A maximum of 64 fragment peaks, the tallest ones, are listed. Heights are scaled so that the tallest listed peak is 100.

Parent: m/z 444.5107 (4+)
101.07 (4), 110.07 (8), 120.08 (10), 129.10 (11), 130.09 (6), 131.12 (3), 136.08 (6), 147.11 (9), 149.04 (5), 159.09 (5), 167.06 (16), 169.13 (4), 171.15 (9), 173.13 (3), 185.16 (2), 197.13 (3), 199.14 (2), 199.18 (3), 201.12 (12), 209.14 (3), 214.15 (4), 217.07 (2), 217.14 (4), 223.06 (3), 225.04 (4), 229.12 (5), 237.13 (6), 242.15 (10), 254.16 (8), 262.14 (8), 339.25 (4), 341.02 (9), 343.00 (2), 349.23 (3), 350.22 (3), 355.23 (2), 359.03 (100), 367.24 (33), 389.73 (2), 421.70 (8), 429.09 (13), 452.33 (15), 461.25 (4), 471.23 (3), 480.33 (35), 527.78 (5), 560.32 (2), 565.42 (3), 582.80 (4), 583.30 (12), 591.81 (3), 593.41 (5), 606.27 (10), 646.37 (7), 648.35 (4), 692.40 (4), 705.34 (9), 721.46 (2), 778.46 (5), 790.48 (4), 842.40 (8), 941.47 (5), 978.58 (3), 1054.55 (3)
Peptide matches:
* RPLILQLVHVSQEDK, probability 99%
Modified residues: none; Monoisotopic mass: 1774.0101 Da; Precursor error: +2.0 ppm; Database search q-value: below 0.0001; Protein match: Dynamin-1-like protein (DNM1L, O00429); Residues: 61-75; Species: Homo sapiens
Fragment ions:
- 147.11: y1
- 262.14: y2
- 606.27: y5
- 705.34: y6
- 842.40: y7
- 421.70: y7(2+)
- 941.47: y8
- 471.23: y8(2+)
- 1054.55: y9
- 527.78: y9(2+)
- 591.81: y10(2+)
- 648.35: y11(2+)
- 254.16: b2
- 367.24: b3
- 480.33: b4
- 593.41: b5
- 129.10: y1-H2O
- 130.09: y1-NH3
- 582.80: y10-H2O(2+)
- 583.30: y10-NH3(2+)
- 237.13: b2-NH3
- 349.23: b3-H2O
- 350.22: b3-NH3
- 339.25: a3
- 452.33: a4
- 565.42: a5
- 355.23: internal ILQ
- 101.07: imm(Q)
- 110.07: imm(H)

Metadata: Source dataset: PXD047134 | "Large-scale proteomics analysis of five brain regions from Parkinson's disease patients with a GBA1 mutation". Organism(s): Homo sapiens. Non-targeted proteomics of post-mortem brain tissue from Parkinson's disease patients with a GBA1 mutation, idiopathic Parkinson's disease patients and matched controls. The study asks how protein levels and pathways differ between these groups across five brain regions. For digestion, trypsin was used. Instrument = Q Exactive HF; fragmentation = HCD.